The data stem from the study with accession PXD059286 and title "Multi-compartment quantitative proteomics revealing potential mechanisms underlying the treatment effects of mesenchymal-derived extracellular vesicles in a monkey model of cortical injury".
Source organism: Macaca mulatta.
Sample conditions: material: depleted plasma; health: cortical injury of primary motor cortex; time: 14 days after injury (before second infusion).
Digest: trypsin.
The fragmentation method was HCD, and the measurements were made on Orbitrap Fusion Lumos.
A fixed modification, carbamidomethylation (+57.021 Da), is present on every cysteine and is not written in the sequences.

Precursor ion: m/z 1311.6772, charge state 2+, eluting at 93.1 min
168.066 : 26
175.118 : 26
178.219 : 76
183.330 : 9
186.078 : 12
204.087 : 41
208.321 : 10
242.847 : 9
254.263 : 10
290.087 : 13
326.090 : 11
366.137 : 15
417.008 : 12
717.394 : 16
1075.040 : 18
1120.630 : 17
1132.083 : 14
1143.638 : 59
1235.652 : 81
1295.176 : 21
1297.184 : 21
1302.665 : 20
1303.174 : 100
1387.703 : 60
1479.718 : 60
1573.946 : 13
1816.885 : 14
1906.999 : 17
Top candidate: ASHLGLARSNLDEDIIAEENIVSR [high]
Modifications: none
Molecular formula: C110H184N34O40
Error: -0.4 ppm
Matched intensity: 59%
Bond coverage: 7 of 23
Observed mass: 2621.340 Da
Order not shown by the fragments: A1-R8, S9-L11, E13-D14, I15-E18, E19-N20, I21-S23
Ions assigned: 175.118: y1 | 717.394: y6 | 1143.638: y10 | 1387.703: y12 | 1816.885: y16 | 1120.630: b11 | 1235.652: b12 | 1479.718: b14 | 1075.040: b20++ | 1302.665: parent-H2O++ | 1303.174: parent-NH3++